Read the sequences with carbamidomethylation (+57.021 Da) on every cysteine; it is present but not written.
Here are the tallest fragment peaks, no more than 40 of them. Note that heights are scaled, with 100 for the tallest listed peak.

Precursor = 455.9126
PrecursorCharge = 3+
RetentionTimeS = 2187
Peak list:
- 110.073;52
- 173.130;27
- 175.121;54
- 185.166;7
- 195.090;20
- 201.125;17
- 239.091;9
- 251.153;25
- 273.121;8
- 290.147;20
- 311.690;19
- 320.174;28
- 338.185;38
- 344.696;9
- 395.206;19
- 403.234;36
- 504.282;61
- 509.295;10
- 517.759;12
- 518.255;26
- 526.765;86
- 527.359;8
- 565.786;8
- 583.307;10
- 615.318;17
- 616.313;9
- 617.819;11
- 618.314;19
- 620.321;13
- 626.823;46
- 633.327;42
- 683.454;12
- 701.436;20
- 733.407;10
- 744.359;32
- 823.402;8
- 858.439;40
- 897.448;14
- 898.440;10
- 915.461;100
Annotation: 175.121: y(1) +R, 290.147: y(2) +D, 403.234: y(3) +L, 504.282: y(4) +T, 633.327: y(5) +E, 858.439: y(7) +PQ, 915.461: y(8) +G, 526.765: y(9)²⁺ +H, 583.307: y(10)²⁺ +L, 626.823: y(11)²⁺ +S, 201.125: b(2) +LS, 733.407: b(7), 273.121: y(2)-NH3, 615.318: y(5)-H2O, 744.359: y(6)-NH3, 897.448: y(8)-H2O, 898.440: y(8)-NH3, 517.759: y(9)-H2O²⁺, 518.255: y(9)-NH3²⁺, 617.819: y(11)-H2O²⁺, 618.314: y(11)-NH3²⁺, 173.130: a(2), 195.090: internal HG, 251.153: internal LH, 320.174: internal SLH-H2O, 338.185: internal SLH, 395.206: internal SLHG, 110.073: imm. H
Peptide call: LSLHGPQETLDR - 99%
Theoretical neutral mass: 1364.7048 Da | Bonds covered: 10 of 11 | Protein match: Malonyl-CoA-acyl carrier protein transacylase, mitochondrial (MCAT, Q8IVS2) | Protein positions: 105-116 | Neutral mass: 1364.716 Da | Stretches of unproven order: P6-Q7

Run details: Sample organism: Homo sapiens. Fragmentation: HCD.